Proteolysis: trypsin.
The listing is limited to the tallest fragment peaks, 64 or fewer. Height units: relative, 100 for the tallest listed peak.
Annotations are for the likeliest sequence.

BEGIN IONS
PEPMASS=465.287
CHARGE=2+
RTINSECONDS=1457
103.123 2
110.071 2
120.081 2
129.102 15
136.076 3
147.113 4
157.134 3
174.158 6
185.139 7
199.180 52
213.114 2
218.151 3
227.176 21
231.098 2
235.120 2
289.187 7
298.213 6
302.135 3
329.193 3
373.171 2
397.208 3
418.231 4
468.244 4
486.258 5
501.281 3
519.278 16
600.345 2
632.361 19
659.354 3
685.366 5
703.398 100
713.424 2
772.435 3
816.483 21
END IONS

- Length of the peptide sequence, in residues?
  The peptide has 9 residues.

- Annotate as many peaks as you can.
  y1 +K	147.113
y2 +A	218.151
y3 +A	289.187
y4 +E	418.231
y5 +T	519.278
y6 +L	632.361
y7 +A	703.398
y8 +L	816.483
b2 +LL	227.176
b3 +A	298.213
y1-18	129.102
a2	199.180
int. TE	231.098
int. TEA	302.135
int. TEAA	373.171

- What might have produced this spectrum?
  {"LLALTEAAK": "99%"}

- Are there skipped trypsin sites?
  No missed sites.